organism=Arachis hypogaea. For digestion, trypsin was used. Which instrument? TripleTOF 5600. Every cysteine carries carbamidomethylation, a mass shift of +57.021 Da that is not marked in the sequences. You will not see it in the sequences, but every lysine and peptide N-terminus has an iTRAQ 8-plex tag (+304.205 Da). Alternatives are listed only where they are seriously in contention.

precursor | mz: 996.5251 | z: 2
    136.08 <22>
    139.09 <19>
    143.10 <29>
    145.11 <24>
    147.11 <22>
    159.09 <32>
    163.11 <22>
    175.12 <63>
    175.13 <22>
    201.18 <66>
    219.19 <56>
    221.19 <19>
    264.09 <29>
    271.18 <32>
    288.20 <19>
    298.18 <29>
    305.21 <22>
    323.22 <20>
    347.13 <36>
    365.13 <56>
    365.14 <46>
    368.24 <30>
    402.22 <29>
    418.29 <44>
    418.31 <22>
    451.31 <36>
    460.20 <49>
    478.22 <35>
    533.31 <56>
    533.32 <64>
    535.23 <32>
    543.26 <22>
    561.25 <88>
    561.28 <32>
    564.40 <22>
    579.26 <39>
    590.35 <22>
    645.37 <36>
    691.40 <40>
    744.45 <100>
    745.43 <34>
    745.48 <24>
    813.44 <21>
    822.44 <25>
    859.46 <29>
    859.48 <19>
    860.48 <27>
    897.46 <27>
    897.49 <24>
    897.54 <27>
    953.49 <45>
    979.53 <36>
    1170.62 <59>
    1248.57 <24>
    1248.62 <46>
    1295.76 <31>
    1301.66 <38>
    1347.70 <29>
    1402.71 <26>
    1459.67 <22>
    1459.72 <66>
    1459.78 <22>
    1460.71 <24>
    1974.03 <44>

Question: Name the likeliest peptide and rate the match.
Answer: LDGTMPVDDVPYPLR
How sure: almost certain

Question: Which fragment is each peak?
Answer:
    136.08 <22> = Imm-Y
    139.09 <19> = n/a
    143.10 <29> = n/a
    145.11 <24> = n/a
    147.11 <22> = n/a
    159.09 <32> = n/a
    163.11 <22> = n/a
    175.12 <63> = y(1)
    175.13 <22> = n/a
    201.18 <66> = n/a
    219.19 <56> = n/a
    221.19 <19> = n/a
    264.09 <29> = n/a
    271.18 <32> = y(2)-NH3
    288.20 <19> = y(2)
    298.18 <29> = n/a
    305.21 <22> = intact tag
    323.22 <20> = n/a
    347.13 <36> = n/a
    365.13 <56> = n/a
    365.14 <46> = n/a
    368.24 <30> = n/a
    402.22 <29> = n/a
    418.29 <44> = b(1)
    418.31 <22> = n/a
    451.31 <36> = n/a
    460.20 <49> = n/a
    478.22 <35> = n/a
    533.31 <56> = n/a
    533.32 <64> = b(2)
    535.23 <32> = n/a
    543.26 <22> = n/a
    561.25 <88> = n/a
    561.28 <32> = n/a
    564.40 <22> = n/a
    579.26 <39> = n/a
    590.35 <22> = b(3)
    645.37 <36> = y(5)
    691.40 <40> = b(4)
    744.45 <100> = y(6)
    745.43 <34> = n/a
    745.48 <24> = n/a
    813.44 <21> = n/a
    822.44 <25> = b(5)
    859.46 <29> = y(7)
    859.48 <19> = n/a
    860.48 <27> = n/a
    897.46 <27> = n/a
    897.49 <24> = n/a
    897.54 <27> = n/a
    953.49 <45> = n/a
    979.53 <36> = n/a
    1170.62 <59> = y(10)
    1248.57 <24> = n/a
    1248.62 <46> = b(9)
    1295.76 <31> = n/a
    1301.66 <38> = y(11)
    1347.70 <29> = b(10)
    1402.71 <26> = y(12)
    1459.67 <22> = n/a
    1459.72 <66> = y(13)
    1459.78 <22> = n/a
    1460.71 <24> = n/a
    1974.03 <44> = n/a

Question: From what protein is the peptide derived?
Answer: RRM domain-containing protein (Ahy_B03g068218, A0A445A9D8), residues 444 to 458 (not unique: other genes encoding it, 1).